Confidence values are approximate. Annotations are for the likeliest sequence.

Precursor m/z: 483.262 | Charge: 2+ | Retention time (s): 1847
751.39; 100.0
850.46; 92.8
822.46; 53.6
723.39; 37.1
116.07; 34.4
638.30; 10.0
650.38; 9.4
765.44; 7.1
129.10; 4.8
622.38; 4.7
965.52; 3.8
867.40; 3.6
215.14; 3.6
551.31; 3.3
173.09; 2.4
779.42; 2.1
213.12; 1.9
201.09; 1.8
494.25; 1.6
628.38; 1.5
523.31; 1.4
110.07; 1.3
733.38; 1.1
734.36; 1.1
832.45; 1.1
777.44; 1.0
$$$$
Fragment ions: 751.39 b7, 850.46 b8, 822.46 a8, 723.39 a7, 116.07 y1, 638.30 b6, 765.44 y7, 965.52 p, 215.14 y2, 173.09 a2, 201.09 b2, 494.25 b4, 628.38 y6, 110.07 H immonium, 733.38 b7-H2O, 734.36 b7-NH3, 832.45 b8-H2O
Ranked matches: {"AEHRSGLVP": "secure, 99%"}
Modified residues: none; Monoisotopic mass: 964.5090 Da; Cleavages seen: 6 of 8; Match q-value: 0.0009; Taxon: Homo sapiens; Precursor neutral mass: 964.509 Da

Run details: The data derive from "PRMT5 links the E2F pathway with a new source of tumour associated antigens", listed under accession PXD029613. Source species: Homo sapiens. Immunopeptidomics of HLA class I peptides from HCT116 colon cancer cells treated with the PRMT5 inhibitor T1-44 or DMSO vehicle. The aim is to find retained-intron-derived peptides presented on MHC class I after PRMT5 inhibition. Sample conditions: strain: HCT116; material: colon cancer cells. Take into account that no protease digestion was applied to these peptides. The experiment used Orbitrap Fusion Lumos as its mass spectrometer.